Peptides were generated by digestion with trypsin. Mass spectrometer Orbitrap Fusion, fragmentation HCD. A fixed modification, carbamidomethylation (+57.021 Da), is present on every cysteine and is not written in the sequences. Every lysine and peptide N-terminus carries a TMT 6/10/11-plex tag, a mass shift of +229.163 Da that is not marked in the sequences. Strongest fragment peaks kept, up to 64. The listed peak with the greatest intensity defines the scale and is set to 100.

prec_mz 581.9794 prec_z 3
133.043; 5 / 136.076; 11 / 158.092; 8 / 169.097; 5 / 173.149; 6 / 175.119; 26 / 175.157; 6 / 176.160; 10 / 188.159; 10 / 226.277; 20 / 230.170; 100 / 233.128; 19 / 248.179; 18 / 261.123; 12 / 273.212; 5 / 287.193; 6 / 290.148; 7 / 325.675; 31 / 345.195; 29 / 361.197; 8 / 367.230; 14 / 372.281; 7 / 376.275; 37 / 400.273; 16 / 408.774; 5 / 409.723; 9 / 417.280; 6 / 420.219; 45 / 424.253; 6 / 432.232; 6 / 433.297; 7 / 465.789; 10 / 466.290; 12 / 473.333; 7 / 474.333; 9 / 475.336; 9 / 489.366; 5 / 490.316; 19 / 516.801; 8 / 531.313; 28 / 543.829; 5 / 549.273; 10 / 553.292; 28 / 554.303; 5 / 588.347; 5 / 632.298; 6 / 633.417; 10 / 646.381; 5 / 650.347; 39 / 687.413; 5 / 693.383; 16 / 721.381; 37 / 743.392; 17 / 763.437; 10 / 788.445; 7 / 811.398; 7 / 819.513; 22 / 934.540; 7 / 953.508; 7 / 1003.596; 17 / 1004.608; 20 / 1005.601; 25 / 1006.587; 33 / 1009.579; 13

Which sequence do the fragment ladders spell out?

A neutral mass of 1742.916 Da follows from the precursor at m/z 581.9794 with charge 3+.

Take water plus a proton (19.018) as the start and read the y series from the C-terminus:
y1 376.275: +357.257 = K(+229.16)
y2 490.316: +114.041 = N
y4 763.437: +273.121 = possibly C(+57.02) + L/I, or S + W (order not shown)
Final y -> MH+: 980.49 = a gap of unknown composition

b-ion series, N-terminus onward, starting at 1.007 (a proton):
b1 367.230: +366.223 = H with the terminal +229.16
b2 424.253: +57.023 = G
b3 553.292: +129.039 = E
b4 650.347: +97.055 = P
b5 721.381: +71.034 = A

From b 721.381, y 763.437 and the neutral mass: 260.11 = possibly L/I + M(+15.99), or P + Y (order not shown)

Putting the steps together: HGEPA[260.11 Da][273.121 Da]NK. This is not a full sequence.

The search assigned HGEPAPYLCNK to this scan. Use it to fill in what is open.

- PY: calculated 260.116, observed 260.11
- LC[Carbamidomethyl]: calculated 273.115, observed 273.121
The whole peptide comes to 1742.918 Da, against 1742.916 measured.

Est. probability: 0.99
Identified fragments: 230.170 cleaved tag, 650.347 b4, 376.275 y1, 721.381 b5, 325.675 b4(2+), 553.292 b3, 490.316 y2, 367.230 b1, 136.076 imm(Y), 763.437 y4, 409.723 b6(2+), 361.197 b5(2+), 424.253 b2, 133.043 imm(C(cam))